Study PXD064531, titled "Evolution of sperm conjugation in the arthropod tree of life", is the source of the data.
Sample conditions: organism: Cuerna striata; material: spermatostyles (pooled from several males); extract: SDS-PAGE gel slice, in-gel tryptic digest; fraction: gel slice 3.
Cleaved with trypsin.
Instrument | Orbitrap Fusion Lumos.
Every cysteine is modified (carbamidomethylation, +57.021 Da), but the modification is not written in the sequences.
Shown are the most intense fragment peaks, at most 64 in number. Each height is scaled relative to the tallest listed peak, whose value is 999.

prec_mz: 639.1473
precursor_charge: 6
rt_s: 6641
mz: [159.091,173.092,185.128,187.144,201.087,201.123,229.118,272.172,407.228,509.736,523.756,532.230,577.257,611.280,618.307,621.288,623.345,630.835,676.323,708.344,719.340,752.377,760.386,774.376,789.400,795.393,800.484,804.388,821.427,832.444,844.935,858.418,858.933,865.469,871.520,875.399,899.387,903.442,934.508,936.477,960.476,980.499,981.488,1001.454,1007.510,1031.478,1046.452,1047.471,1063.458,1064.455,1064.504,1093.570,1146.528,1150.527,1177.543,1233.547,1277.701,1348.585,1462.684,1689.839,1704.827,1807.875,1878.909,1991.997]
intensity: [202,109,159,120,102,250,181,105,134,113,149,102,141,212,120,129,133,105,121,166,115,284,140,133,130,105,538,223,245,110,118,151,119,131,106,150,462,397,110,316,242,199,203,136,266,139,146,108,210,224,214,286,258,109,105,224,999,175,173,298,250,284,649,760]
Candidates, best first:
- IAWKDPIENLNFHHYLPVFFDGLCETEHPYK	strong
Calculated monoisotopic mass: 3828.8399 Da
Bonds covered: 8 of 30
Measured neutral mass: 3828.840 Da
Order not shown by the fragments: I1-A2, W3-Y15, P17-F20, G22-L23, C24-E25, T26-H28, P29-K31
Matched peaks:
y3 +PYK 407.228
y6 +TEH 774.376
y8 +CE 1063.458
y8^2 532.230
y10 +GL 1233.547
y11 +D 1348.585
b2 +IA 185.128
b15 1878.909
b16 +L 1991.997
b8-NH3 936.477
imm. W 159.091
y8 M+1 1064.455